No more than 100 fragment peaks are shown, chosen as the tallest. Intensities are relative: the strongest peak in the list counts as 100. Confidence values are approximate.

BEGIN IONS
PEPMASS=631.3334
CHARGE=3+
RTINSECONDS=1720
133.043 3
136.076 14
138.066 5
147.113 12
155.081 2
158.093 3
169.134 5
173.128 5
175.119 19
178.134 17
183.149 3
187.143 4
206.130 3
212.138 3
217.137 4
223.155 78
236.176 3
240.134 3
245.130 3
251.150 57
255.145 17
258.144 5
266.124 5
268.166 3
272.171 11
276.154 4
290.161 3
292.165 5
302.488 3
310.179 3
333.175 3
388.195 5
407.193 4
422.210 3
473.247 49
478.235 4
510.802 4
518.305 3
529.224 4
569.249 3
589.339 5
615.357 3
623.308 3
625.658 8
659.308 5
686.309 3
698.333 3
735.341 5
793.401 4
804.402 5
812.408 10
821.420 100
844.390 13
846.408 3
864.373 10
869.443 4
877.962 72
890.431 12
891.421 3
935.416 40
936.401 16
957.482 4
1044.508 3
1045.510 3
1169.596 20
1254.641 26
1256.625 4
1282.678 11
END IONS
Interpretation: HLGSSRPISLGQADSNPR 90%
Modified residues: none | Elemental formula: C78H130N28O27 | Theoretical neutral mass: 1890.9660 Da | From protein: protein kinase C (DPMN_096446, A0A9D4L9S1) | Position in protein: 112-129 | Measured neutral mass: 1890.978 Da
Peak identities:
175.12	y1+
272.17	y2+
473.25	y4+
659.31	y6+
844.39	y8+
957.48	y9+
1044.51	y10+
1254.64	y12+
821.42	y16++
877.96	y17++
251.15	b2+
158.09	y1-NH3+
255.15	y2-NH3+
812.41	y16-H2O++
869.44	y17-NH3++
290.16	b3-H2O+
223.16	a2+
625.66	parent-NH3+++
240.13	internal LGS-H2O
258.14	internal LGS
388.20	internal GSSR
1045.51	y10+ isotope

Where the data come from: Sample from Dreissena polymorpha. Proteolysis: trypsin. Instrument used: Q Exactive HF.